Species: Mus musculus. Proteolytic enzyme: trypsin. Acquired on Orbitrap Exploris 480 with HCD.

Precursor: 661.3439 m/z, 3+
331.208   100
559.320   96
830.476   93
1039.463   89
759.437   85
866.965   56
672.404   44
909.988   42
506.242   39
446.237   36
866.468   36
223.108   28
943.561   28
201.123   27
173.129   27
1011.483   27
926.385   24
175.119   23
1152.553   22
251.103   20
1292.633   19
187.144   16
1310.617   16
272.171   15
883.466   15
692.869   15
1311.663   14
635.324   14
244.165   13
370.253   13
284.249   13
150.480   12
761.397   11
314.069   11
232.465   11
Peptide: YSSTERDSLLASLLDGVR
Confidence: confident
Modifications: none; Molecular formula: C84H140N24O31; Calculated mass: 1981.0116 Da; Intensity explained: 78%; Observed mass: 1981.010 Da; Order taken from the database: S3-S8, G16-V17
Peak assignments:
ion	m/z
int SL-CO	173.129
y1	175.119
int SL	201.123
a2	223.108
b2	251.103
y3	331.208
y4	446.237
y5	559.320
y6	672.404
y7	759.437
y8	830.476
y16^2	866.468
y16^2 M+1	866.965
y17^2	909.988
b8	926.385
y9	943.561
b9	1039.463
b10	1152.553
b12	1310.617